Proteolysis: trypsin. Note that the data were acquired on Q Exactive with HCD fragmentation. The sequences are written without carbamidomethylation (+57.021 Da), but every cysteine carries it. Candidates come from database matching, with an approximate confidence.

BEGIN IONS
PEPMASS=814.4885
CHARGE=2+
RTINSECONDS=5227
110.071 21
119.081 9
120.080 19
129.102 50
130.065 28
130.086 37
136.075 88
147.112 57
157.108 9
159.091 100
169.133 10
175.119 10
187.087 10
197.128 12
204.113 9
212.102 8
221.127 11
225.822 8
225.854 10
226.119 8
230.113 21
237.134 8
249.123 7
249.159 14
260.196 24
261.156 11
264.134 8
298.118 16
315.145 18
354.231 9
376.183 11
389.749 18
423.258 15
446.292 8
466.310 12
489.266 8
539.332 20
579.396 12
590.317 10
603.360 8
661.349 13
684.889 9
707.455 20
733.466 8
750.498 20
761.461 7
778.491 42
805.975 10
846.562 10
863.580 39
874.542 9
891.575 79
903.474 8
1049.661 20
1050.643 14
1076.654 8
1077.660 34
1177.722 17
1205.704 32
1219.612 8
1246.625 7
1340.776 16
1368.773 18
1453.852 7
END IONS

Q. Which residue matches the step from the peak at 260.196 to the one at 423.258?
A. With a residue mass of 163.063, tyrosine (Y) matches the gap of 163.062.

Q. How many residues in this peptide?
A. Residues: 13.

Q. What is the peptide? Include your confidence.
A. RPVIIQALWQYIK
Assignment confidence: fairly confident, 90%
Runners-up: none found

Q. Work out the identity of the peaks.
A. y1-H2O (129.102), y1-NH3 (130.086), imm Y (136.075), y1 (147.112), imm W (159.091), PV-CO internal (169.133), PV internal (197.128), b2-NH3 (237.134), y2 (260.196), WQ internal (315.145), b6^2 (354.231), b7^2 (389.749), y3 (423.258), b8^2 (446.292), b4 (466.310), b9^2 (539.332), b5 (579.396), b10^2 (603.360), b11^2 (684.889), b6 (707.455), a7 (750.498), b7-NH3 (761.461), b7 (778.491), precursor-NH3^2 (805.975), a8 (863.580), b8-NH3 (874.542), b8 (891.575), a9 (1049.661), b9 (1077.660), a10 (1177.722), b10 (1205.704), a11 (1340.776), b11 (1368.773)